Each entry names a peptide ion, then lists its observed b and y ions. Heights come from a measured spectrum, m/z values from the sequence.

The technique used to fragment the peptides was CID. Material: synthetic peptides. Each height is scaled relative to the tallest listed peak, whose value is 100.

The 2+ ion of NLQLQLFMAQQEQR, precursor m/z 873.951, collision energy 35
303.178 : 15.0 <y2>
356.193 : 22.0 <b3>
432.220 : 24.0 <y3>
469.277 : 17.0 <b4>
560.279 : 61.0 <y4>
597.336 : 14.0 <b5>
688.337 : 82.0 <y5>
696.359 : 3.0 <y11^2>
710.420 : 44.0 <b6>
759.374 : 100.0 <y6>
760.388 : 69.0 <y12^2>
816.930 : 7.0 <y13^2>
857.488 : 46.0 <b7>
890.415 : 86.0 <y7>
988.528 : 38.0 <b8>
1037.483 : 97.0 <y8>
1059.566 : 49.0 <b9>
1150.567 : 53.0 <y9>
1187.624 : 34.0 <b10>
1278.626 : 38.0 <y10>
1315.683 : 20.0 <b11>
1391.710 : 24.0 <y11>
1444.725 : 13.0 <b12>
1519.769 : 3.0 <y12>
1572.784 : 14.0 <b13>

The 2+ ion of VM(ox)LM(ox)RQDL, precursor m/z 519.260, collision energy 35
247.129 : 22.0 <y2>
332.169 : 1.0 <b5^2>
360.195 : 6.0 <b3>
375.187 : 2.0 <y3>
396.208 : 9.0 <y6^2>
453.712 : 100.0 <b7^2>
469.725 : 13.0 <y7^2>
507.231 : 6.0 <b4>
531.289 : 13.0 <y4>
663.332 : 4.0 <b5>
678.324 : 12.0 <y5>
791.408 : 61.0 <y6>
906.417 : 3.0 <b7>
938.443 : 2.0 <y7>

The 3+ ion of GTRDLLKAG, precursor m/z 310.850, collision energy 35
159.076 : 4.1 <b2>
194.631 : 10.3 <y4^2>
215.606 : 16.5 <b4^2>
251.173 : 9.3 <y5^2>
272.148 : 78.3 <b5^2>
275.171 : 38.1 <y3>
315.178 : 5.2 <b3>
328.690 : 11.3 <b6^2>
386.737 : 52.5 <y7^2>
388.255 : 100.0 <y4>
392.737 : 3.1 <b7^2>
428.256 : 6.2 <b8^2>
430.204 : 12.4 <b4>
437.261 : 8.2 <y8^2>
501.340 : 8.2 <y5>
543.289 : 7.2 <b5>

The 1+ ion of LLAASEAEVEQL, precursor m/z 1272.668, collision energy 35
488.271 : 2.0 <y4>
585.324 : 5.0 <b6>
656.361 : 7.0 <b7>
688.351 : 4.0 <y6>
785.404 : 27.0 <b8>
817.394 : 3.0 <y7>
884.472 : 90.0 <b9>
904.426 : 5.0 <y8>
975.463 : 4.0 <y9>
1013.515 : 72.0 <b10>
1046.500 : 4.0 <y10>
1141.573 : 100.0 <b11>
1159.584 : 6.0 <y11>

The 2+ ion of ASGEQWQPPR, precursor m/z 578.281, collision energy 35
175.119 : 2.0 <y1>
272.172 : 2.0 <y2>
345.140 : 4.0 <b4>
369.224 : 100.0 <y3>
406.214 : 9.0 <y6^2>
473.199 : 7.0 <b5>
497.283 : 15.0 <y4>
499.246 : 7.0 <y8^2>
542.762 : 2.0 <y9^2>
659.278 : 10.0 <b6>
683.362 : 13.0 <y5>
787.337 : 56.0 <b7>
811.421 : 9.0 <y6>
884.390 : 1.0 <b8>
940.464 : 2.0 <y7>
981.442 : 1.0 <b9>

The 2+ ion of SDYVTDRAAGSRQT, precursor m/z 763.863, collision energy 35
366.130 : 32.3 <b3>
423.731 : 100.0 <y8^2>
491.257 : 5.9 <y4>
548.279 : 17.7 <y5>
581.302 : 11.8 <y11^2>
619.316 : 8.8 <y6>
640.305 : 32.3 <b12^2>
662.834 : 70.6 <y12^2>
681.273 : 5.9 <b6>
690.353 : 23.5 <y7>
704.334 : 44.1 <b13^2>
720.347 : 14.7 <y13^2>
837.374 : 8.8 <b7>
846.454 : 5.9 <y8>
908.411 : 5.9 <b8>
979.448 : 11.8 <b9>
1036.469 : 5.9 <b10>

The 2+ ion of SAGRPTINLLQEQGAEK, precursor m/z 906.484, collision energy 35
276.155 : 4.8 <y2>
347.193 : 6.0 <y3>
372.199 : 25.3 <b4>
399.217 : 1.2 <b8^2>
404.214 : 31.3 <y4>
451.733 : 2.4 <y8^2>
455.759 : 3.6 <b9^2>
469.252 : 3.6 <b5>
512.301 : 4.8 <b10^2>
532.273 : 22.9 <y5>
570.299 : 6.0 <b6>
576.330 : 7.2 <b11^2>
640.852 : 4.8 <b12^2>
661.315 : 36.1 <y6>
672.362 : 2.4 <y12^2>
683.383 : 26.5 <b7>
704.881 : 6.0 <b13^2>
720.888 : 8.4 <y13^2>
733.392 : 22.9 <b14^2>
768.910 : 15.7 <b15^2>
789.374 : 26.5 <y7>
797.426 : 32.5 <b8>
798.939 : 18.1 <y14^2>
827.450 : 43.4 <y15^2>
833.431 : 18.1 <b16^2>
862.968 : 12.0 <y16^2>
910.510 : 18.1 <b9>
1015.542 : 18.1 <y9>
1023.595 : 100.0 <b10>
1129.585 : 31.3 <y10>
1151.653 : 91.6 <b11>
1242.669 : 7.2 <y11>
1280.696 : 95.2 <b12>
1343.717 : 2.4 <y12>
1408.754 : 44.6 <b13>
1440.769 : 50.6 <y13>
1465.776 : 13.3 <b14>
1536.813 : 41.0 <b15>
1665.855 : 27.7 <b16>

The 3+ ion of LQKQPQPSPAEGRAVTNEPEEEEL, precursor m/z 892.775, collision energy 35
370.245 : 2.0 <b3>
390.187 : 1.0 <y3>
498.303 : 6.0 <b4>
519.230 : 1.0 <y4>
602.820 : 2.0 <b11^2>
648.272 : 1.0 <y5>
709.381 : 3.0 <b13^2>
723.415 : 7.0 <b6>
736.847 : 1.0 <y13^2>
745.325 : 38.0 <y6>
794.434 : 30.0 <b15^2>
801.368 : 3.0 <y14^2>
820.468 : 3.0 <b7>
836.887 : 6.0 <y15^2>
844.958 : 13.0 <b16^2>
874.368 : 15.0 <y7>
885.413 : 1.0 <y16^2>
901.979 : 9.0 <b17^2>
907.500 : 3.0 <b8>
966.500 : 100.0 <b18^2>
977.455 : 16.0 <y18^2>
988.411 : 5.0 <y8>
1004.552 : 1.0 <b9>
1015.027 : 2.0 <b19^2>
1041.485 : 2.0 <y19^2>
1075.589 : 1.0 <b10>
1079.548 : 30.0 <b20^2>
1089.458 : 22.0 <y9>
1144.069 : 48.0 <b21^2>
1154.040 : 3.0 <y21^2>
1188.527 : 1.0 <y10>
1204.632 : 2.0 <b11>
1208.591 : 65.0 <b22^2>
1218.088 : 21.0 <y22^2>
1273.112 : 15.0 <b23^2>
1282.117 : 1.0 <y23^2>
1415.665 : 1.0 <y12>
1472.686 : 1.0 <y13>

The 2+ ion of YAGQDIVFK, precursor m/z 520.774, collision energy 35
235.108 : 26.0 <b2>
292.129 : 3.0 <b3>
294.181 : 24.0 <y2>
375.213 : 1.0 <y6^2>
393.250 : 14.0 <y3>
403.724 : 4.0 <y7^2>
420.188 : 6.0 <b4>
439.243 : 3.0 <y8^2>
506.334 : 7.0 <y4>
535.215 : 4.0 <b5>
621.361 : 13.0 <y5>
648.299 : 7.0 <b6>
747.367 : 16.0 <b7>
749.419 : 4.0 <y6>
806.441 : 100.0 <y7>
877.478 : 15.0 <y8>
894.436 : 7.0 <b8>